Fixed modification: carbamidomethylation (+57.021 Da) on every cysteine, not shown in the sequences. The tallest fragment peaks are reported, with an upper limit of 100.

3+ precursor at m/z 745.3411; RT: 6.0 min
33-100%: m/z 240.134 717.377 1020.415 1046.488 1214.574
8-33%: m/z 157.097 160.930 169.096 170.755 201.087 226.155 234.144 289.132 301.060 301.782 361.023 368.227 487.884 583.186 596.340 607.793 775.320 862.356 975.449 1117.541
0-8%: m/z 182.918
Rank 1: ASSSCCKPAAPAAEEPKEESK
Certainty: highly likely
Modified residues: only the fixed ones | Error: +1.1 ppm | Matched intensity: 77% | From protein: Arsenite methyltransferase (SMACR_03334, A0A8S8ZKX0) | Location: 272-292 | Organism: Sordaria macrospora
Peak identities:
* 169.10 = internal-PA
* 201.09 = internal-AE
* 226.16 = internal-KP
* 234.14 = y2
* 240.13 = internal-PAA
* 289.13 = internal-CK
* 368.23 = internal-KPAA
* 607.79 = y11²⁺
* 717.38 = y6
* 975.45 = y8
* 1020.42 = b10
* 1046.49 = y9
* 1117.54 = y10
* 1214.57 = y11

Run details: Organism(s): Sordaria macrospora. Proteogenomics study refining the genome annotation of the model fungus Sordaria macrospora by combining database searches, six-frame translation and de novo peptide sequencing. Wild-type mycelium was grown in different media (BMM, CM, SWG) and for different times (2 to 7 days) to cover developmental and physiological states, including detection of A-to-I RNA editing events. Sample details: strain: R19027 (wild type); genotype: wild type; genome: PRJNA391581; material: mycelium; time: 7 days; medium: BMM liquid medium; method: trypsin digestion, pH 8. Peptides were produced with trypsin as the protease.